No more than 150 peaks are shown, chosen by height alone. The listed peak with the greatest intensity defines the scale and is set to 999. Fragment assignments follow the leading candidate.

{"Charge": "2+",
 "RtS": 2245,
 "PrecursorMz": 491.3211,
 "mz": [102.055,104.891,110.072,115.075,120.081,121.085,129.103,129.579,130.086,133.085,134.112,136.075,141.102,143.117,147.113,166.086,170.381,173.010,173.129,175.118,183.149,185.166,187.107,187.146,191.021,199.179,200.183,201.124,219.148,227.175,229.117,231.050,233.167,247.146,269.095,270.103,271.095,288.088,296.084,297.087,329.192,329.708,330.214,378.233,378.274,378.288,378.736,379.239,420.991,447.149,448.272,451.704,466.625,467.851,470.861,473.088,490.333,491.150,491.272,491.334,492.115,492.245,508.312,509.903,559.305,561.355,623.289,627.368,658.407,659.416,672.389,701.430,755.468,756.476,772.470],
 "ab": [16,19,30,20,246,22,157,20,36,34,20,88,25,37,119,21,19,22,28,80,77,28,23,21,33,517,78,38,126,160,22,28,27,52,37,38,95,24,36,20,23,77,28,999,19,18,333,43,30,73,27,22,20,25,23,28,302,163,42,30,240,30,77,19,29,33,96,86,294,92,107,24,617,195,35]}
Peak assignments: 129.103 y1-H2O, 130.086 y1-NH3, 147.113 y1, 173.129 int. TV-CO, 199.179 a2, 200.183 a2 iso1, 201.124 int. TV, 227.175 b2, 329.708 y6 2+, 378.233 y7 2+, 378.736 y7 2+ iso1, 379.239 y7 2+ iso2, 448.272 y4, 508.312 int. PPLTV, 561.355 y5, 658.407 y6, 659.416 y6 iso1, 755.468 y7, 756.476 y7 iso1
Rank 1: LLPPLTVTK (confidence 98%)
Formula: C47H84N10O12; Error: +0.6 ppm; Explained intensity: 57%; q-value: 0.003; Source protein: Acetylornithine aminotransferase (argD, P36839); Residues: 355-363; Protein's organism: Bacillus subtilis; Observed mass: 980.628 Da

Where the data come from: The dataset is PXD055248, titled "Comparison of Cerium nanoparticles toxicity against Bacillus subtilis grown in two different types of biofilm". The sample material stems from Bacillus subtilis. The study compares the proteome of Bacillus subtilis grown in two biofilm modes, pellicle biofilm and swarming, and the bacterial response to cerium oxide and SiO2 nanoparticles at high and low concentrations in each mode. Shotgun proteomics was used to find differences linked to growth mode, such as sporulation, and to nanoparticle exposure, such as iron homeostasis. Recorded for this sample: strain: NCIB3610. Protease: trypsin. Run on Q Exactive.